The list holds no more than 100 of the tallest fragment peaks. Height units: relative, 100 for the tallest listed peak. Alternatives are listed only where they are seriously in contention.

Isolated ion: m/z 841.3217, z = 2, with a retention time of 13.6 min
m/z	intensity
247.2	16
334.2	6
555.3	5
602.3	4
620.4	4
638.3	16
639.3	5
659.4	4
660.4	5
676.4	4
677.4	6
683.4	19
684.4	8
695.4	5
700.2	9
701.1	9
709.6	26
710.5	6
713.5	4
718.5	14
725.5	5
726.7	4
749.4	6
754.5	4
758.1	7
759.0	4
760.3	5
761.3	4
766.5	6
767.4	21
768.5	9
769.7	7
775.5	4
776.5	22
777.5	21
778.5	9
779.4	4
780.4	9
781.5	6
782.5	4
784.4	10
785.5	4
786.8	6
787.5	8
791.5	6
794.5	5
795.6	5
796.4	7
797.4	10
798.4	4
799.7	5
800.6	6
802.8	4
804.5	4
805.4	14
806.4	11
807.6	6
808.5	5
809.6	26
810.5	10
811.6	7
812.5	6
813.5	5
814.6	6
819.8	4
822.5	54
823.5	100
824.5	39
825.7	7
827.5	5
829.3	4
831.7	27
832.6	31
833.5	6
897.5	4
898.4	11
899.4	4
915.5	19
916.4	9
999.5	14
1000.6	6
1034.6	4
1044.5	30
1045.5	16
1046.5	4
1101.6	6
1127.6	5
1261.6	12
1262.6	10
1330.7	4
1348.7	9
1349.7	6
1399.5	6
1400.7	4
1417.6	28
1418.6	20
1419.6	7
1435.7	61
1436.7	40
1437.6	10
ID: AM(ox)HQAQTMEGC(cam)SSPM
Match confidence: 0.99
Lower-ranked matches: none
Elemental formula: C64H104N20O25S4
Monoisotopic mass: 1680.6364 Da
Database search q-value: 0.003
Protein's organism: Homo sapiens
Neutral mass: 1680.629 Da
Specificity: one end was not made by the enzyme
Stretches of unproven order: A1-A5, P14-M15
Fragment ions: 247.2 [y2+] | 334.2 [y3+] | 555.3 [b5+] | 638.3 [y6+] | 639.3 [y6+ 13C] | 683.4 [b6+] | 684.4 [b6+ 13C] | 718.5 [b13++] | 749.4 [y7-H2O+] | 766.5 [b7-H2O+] | 767.4 [y7+] | 768.5 [y7+ 13C] | 784.4 [b7+] | 785.5 [b7+ 13C] | 832.6 [precursor-H2O++] | 897.5 [b8-H2O+] | 898.4 [y8+] | 899.4 [y8+ 13C] | 915.5 [b8+] | 916.4 [b8+ 13C] | 999.5 [y9+] | 1000.6 [y9+ 13C] | 1044.5 [b9+] | 1045.5 [b9+ 13C] | 1101.6 [b10+] | 1127.6 [y10+] | 1261.6 [b11+] | 1262.6 [b11+ 13C] | 1330.7 [b12-H2O+] | 1348.7 [b12+] | 1349.7 [b12+ 13C] | 1417.6 [b13-H2O+] | 1435.7 [b13+] | 1436.7 [b13+ 13C]

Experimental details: The sample was taken from Homo sapiens. The sample: strain: MCF-10A; material: cells, GFP-CELF1 immunoprecipitate gel band; genotype: overexpression of GFP-tagged wild-type CELF1; extract: trypsin digest. Digest: trypsin. Data were collected with CID fragmentation on Orbitrap Fusion Lumos. Fragment m/z values are accurate only to about 0.5.